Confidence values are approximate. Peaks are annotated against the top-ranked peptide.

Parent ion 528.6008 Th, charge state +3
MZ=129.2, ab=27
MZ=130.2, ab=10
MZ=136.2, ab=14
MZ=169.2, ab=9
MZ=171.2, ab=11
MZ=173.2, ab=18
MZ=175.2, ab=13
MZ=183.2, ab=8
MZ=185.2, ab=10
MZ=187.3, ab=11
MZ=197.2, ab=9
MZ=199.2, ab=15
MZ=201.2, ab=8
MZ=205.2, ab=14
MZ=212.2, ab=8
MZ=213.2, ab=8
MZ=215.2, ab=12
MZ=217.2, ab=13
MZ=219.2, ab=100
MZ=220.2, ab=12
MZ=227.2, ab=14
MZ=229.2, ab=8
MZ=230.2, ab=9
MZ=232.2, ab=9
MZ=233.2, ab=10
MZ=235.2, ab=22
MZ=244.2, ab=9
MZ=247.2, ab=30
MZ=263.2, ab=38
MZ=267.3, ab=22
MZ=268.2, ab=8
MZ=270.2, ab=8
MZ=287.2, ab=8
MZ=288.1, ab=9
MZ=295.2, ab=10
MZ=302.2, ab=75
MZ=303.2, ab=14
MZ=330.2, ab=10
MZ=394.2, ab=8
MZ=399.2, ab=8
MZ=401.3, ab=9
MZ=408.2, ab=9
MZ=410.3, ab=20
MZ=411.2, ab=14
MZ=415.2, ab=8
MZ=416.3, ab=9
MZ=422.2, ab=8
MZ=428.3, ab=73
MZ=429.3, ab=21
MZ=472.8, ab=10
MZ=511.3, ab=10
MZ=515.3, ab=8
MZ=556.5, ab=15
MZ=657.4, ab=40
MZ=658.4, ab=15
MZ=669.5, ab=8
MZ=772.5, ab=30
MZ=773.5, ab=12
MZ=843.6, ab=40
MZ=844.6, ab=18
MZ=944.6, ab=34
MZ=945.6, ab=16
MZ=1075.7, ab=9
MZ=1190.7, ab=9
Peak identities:
175.2  y1
232.2  y2
428.3  y4
556.5  y5
657.4  y6
772.5  y7
843.6  y8
422.2  y8 2+
944.6  y9
472.8  y9 2+
1075.7  y10
1190.7  y11
669.5  y12 2+
247.2  b2
394.2  b3
410.3  y4-H2O
229.2  b2-H2O
219.2  a2
429.3  y4 isotope
658.4  y6 isotope
773.5  y7 isotope
844.6  y8 isotope
945.6  y9 isotope
Leading candidate: VFFDMTADTKPVGR
How sure: 0.99
Molecular formula: C71H110N18O21S
Error: -0.5 ppm
Matched intensity: 50%
Bond coverage: 11 of 13
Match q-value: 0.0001
Taxon: Apis mellifera

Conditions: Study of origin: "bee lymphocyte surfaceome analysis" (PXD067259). The sample analysed here came from Apis mellifera. Recorded for this sample: material: hemocytes; extract: cell-surface tryptic shaving peptides. The enzyme used for digestion was trypsin. Fragmentation: HCD; instrument: Orbitrap Exploris 240. Expect fragment mass errors of up to 0.5 m/z.